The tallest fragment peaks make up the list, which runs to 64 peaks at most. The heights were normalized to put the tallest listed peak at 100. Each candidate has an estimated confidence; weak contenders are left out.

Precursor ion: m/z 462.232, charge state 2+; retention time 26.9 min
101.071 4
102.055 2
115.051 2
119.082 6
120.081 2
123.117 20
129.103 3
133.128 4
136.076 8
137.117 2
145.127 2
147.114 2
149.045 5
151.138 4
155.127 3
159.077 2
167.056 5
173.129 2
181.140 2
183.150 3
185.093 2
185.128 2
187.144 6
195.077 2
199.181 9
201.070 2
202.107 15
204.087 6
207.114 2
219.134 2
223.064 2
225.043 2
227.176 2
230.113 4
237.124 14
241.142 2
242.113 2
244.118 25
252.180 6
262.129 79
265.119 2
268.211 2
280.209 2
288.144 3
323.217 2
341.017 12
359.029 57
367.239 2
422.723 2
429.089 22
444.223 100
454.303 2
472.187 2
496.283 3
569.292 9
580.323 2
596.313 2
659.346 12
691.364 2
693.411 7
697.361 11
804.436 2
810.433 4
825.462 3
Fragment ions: 102.055 -> E immonium, 136.076 -> Y immonium, 181.140 -> y1, 237.124 -> a2, 265.119 -> b2, 280.209 -> y2, 367.239 -> y3, 496.283 -> y4, 659.346 -> y5
Interpretation: TYYESVR[+6.0201] (0.70); or none of these (0.30)

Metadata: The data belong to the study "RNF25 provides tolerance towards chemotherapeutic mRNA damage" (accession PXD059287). The biological material was derived from Homo sapiens. The sample: strain: HAP1; material: cells; dose: 5 µM; time: 4 hours; extract: diGly (ubiquitin remnant) peptide enrichment. Cleavage enzyme: trypsin. MS instrument: Q Exactive Plus | fragmentation: HCD.